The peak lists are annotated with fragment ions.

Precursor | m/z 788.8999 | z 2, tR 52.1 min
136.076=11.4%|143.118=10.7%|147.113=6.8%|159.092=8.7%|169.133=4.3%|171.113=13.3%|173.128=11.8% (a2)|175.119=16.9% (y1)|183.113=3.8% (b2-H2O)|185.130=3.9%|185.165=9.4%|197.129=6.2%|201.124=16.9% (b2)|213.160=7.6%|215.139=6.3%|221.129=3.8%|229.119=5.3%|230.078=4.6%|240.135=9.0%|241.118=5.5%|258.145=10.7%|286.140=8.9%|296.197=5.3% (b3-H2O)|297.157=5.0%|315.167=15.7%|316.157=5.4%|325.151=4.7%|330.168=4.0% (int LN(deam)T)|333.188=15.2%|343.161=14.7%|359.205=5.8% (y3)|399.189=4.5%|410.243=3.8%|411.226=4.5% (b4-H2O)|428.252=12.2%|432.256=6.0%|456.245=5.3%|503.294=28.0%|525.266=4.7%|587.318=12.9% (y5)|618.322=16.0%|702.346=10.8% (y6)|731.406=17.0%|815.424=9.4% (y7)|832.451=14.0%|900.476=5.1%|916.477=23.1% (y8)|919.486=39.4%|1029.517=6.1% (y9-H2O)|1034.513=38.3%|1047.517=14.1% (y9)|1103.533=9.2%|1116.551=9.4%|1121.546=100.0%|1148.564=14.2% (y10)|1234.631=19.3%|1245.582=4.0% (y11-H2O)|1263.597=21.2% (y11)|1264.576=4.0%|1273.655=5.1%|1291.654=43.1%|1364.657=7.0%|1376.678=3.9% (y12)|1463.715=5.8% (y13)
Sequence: ISLN(deam)TMTLN(deam)VESPR
Certainty: secure, 99%
PTMs: deamidation on N4 and deamidation on N9
Molecular formula: C66H113N17O25S
Theoretical neutral mass: 1575.7814 Da
Error: +2.4 ppm
Matched intensity: 25%
Bond coverage: 11 of 13

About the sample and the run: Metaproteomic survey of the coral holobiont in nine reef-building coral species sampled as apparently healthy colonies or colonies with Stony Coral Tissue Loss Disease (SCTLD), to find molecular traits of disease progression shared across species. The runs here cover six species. Conditions of this sample: organism: Pseudodiploria clivosa; material: coral nubbin (tissue with skeleton). Protein cleavage by trypsin. MS used: Orbitrap Fusion Lumos.